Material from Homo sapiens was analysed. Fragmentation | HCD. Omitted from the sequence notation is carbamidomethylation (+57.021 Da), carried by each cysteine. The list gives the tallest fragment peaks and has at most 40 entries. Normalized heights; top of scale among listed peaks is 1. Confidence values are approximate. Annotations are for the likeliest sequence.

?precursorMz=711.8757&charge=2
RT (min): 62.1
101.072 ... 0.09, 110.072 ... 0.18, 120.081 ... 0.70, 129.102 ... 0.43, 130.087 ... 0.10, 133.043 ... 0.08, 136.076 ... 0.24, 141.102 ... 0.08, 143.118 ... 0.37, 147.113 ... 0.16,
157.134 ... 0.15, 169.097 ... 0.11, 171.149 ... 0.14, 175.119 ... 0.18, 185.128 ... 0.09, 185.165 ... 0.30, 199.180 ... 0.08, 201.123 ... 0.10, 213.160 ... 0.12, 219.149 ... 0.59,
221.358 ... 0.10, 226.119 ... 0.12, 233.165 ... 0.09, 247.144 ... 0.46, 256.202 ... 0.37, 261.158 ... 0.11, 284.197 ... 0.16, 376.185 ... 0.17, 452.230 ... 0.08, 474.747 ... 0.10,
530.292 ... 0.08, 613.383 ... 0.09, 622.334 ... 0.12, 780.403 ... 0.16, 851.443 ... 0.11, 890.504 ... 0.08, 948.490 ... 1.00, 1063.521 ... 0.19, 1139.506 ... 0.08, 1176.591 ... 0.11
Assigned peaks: imm F at 120.081, imm Y at 136.076, PA-CO internal at 141.102, PA internal at 169.097, y1 at 175.119, a2 at 219.149, FL-CO internal at 233.165, b2 at 247.144, FL internal at 261.158, FLD internal at 376.185, y4 at 452.230, y10++ at 474.747, y6 at 622.334, y8 at 780.403, y9 at 851.443, y10 at 948.490, y11 at 1063.521, y12 at 1176.591
Best match: VFLDPASAGIGYGR (confidence 99%)
Mods: none
Cleavages seen: 8 of 13
Organism: Homo sapiens
Neutral mass: 1421.737 Da